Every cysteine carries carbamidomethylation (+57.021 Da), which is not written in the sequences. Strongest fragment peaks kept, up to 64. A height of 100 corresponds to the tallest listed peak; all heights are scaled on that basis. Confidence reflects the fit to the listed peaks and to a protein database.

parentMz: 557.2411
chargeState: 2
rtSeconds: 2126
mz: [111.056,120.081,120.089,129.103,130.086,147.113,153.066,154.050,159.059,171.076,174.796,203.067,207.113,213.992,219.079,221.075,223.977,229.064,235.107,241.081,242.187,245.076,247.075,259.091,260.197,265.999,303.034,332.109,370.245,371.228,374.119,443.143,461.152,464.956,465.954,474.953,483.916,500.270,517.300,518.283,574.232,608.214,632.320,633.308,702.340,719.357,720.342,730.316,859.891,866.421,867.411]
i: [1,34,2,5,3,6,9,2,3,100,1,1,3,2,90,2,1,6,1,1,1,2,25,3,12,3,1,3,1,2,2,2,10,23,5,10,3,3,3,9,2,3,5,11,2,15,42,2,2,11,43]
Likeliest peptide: DMFSDEQ[+0.9840]LK, 0.99
Molecular formula: C47H72N10O19S | Precursor error: -1.7 ppm | From protein: Rho guanine nucleotide exchange factor 9 (ARHGEF9, O43307) | Position in protein: 138-146 | Order not fixed by the main ion series: D1-M2, E6-Q7
Fragment assignments: y1 at 147.113, y2 at 260.197, y4 at 518.283, y5 at 633.308, y6 at 720.342, y7 at 867.411, b2 at 247.075, y1-18 at 129.103, y1-17 at 130.086, y2-18 at 242.187, y3-18 at 371.228, y4-18 at 500.270, b2-18 at 229.064, a2 at 219.079, int(SD) at 203.067, int(FS-28) at 207.113, int(FS) at 235.107, int(EQ[+0.9840]-18) at 241.081, int(DE) at 245.076, int(EQ[+0.9840]) at 259.091, int(SDE) at 332.109, int(DEQ[+0.9840]) at 374.119, int(SDEQ[+0.9840]) at 461.152, immonium F at 120.081

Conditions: The sample material stems from Homo sapiens. Digestion enzyme: trypsin. The fragmentation method was HCD.